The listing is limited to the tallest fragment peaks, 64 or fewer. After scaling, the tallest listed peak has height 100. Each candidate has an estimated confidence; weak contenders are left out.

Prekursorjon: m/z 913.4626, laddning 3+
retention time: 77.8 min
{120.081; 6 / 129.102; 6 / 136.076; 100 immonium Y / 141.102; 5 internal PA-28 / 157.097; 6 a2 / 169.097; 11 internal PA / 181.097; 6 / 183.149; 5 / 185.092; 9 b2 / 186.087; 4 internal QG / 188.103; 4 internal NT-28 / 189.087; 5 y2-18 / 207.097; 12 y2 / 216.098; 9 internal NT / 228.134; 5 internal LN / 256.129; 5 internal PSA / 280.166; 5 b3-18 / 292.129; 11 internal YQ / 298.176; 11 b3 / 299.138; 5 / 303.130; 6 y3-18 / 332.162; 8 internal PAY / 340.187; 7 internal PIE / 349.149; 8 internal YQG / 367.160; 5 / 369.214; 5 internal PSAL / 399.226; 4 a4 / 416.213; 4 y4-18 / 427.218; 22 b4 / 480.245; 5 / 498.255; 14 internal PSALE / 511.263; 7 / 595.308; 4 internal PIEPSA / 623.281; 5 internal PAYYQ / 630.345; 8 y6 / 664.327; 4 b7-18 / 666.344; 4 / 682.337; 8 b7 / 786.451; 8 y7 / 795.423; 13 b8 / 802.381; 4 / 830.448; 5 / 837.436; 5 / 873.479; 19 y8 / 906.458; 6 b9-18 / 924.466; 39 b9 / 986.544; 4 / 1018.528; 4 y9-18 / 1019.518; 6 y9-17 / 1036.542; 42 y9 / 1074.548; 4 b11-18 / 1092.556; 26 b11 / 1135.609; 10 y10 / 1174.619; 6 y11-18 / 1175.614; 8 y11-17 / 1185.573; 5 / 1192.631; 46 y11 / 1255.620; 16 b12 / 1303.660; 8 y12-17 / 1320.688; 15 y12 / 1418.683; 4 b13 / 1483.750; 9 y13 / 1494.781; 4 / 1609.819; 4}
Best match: SPIEPSALEPAYYQGVYSRPVLNTS
Match probability: 0.99
Modifications: none
Precursor error: +2.2 ppm
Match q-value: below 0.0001
Measured neutral mass: 2737.366 Da

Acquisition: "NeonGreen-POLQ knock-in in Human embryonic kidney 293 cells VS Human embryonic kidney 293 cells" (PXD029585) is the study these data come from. Sample from Homo sapiens. Experimental condition: strain: HEK-293T; material: nuclear extract; extract: mNeonGreen-Trap immunoprecipitation. The proteins had been digested by trypsin. MS2 spectra: HCD, acquired on Orbitrap Exploris 480.